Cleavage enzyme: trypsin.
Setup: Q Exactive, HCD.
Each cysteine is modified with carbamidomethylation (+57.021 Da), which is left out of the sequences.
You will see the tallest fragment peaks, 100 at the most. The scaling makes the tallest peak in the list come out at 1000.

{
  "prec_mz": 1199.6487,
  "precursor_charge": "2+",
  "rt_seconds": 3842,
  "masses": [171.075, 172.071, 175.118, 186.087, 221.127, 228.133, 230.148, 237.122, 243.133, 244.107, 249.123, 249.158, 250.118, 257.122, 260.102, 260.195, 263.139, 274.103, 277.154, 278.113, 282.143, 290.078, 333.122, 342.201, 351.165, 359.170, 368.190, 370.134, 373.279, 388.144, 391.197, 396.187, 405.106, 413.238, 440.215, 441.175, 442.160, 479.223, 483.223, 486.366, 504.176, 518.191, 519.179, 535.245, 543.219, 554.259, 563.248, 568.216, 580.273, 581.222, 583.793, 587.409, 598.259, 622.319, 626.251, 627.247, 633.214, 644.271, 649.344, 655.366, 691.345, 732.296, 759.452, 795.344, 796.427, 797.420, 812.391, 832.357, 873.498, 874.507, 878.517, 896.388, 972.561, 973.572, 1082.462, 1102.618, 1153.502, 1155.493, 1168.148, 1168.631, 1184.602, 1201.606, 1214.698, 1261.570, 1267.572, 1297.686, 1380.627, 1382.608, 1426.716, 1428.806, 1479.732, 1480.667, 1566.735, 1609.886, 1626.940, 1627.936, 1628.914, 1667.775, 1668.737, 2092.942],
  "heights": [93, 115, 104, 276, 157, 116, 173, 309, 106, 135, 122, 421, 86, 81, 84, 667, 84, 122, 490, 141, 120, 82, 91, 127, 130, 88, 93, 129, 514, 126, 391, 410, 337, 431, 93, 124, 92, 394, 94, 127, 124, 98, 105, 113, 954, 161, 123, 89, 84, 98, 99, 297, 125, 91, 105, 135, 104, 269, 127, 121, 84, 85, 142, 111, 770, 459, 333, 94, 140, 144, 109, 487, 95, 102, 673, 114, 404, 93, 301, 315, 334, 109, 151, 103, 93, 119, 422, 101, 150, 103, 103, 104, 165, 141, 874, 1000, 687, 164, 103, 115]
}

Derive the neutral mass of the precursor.
By the relation M = (m/z − 1.00728) × 2, M is 2397.283 Da.

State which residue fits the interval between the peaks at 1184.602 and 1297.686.
The gap amounts to 113.084; the matching residue is leucine or isoleucine (L/I) at residue mass 113.084.

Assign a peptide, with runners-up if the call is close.
* (-17.03)-QVANM(+15.99)TKPTTIIEVNGDTIIIK, 0.99

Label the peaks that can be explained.
- 260.195: y2 +IK
- 373.279: y3 +I
- 486.366: y4 +I
- 587.409: y5 +T
- 759.452: y7 +GD
- 873.498: y8 +N
- 972.561: y9 +V
- 1214.698: y11 +IE
- 1428.806: y13 +TI
- 1626.940: y15 +PT
- 282.143: b3 +(-17.03)-QVA
- 396.187: b4 +N
- 543.219: b5 +M(+15.99)
- 644.271: b6 +T
- 1184.602: b11
- 1297.686: b12 +I
- 649.344: b12^2+
- 1426.716: b13 +E
- 1609.886: y15-17
- 479.223: b5-64
- 580.273: b6-64
- 626.251: b6-18
- 627.247: b6-17
- 583.793: b11-18^2+
- 368.190: a4
- 274.103: internal GDT
- 333.122: internal ANM(+15.99)
- 342.201: internal IEV
- 388.144: internal NGDT
- 413.238: internal PTTI
- 655.366: internal PTTIIE
- 874.507: y8 13C
- 973.572: y9 13C
- 1627.936: y15 13C

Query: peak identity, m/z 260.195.
The peak at m/z 260.195 is y2: the last 2 residues (IK), charge 1+.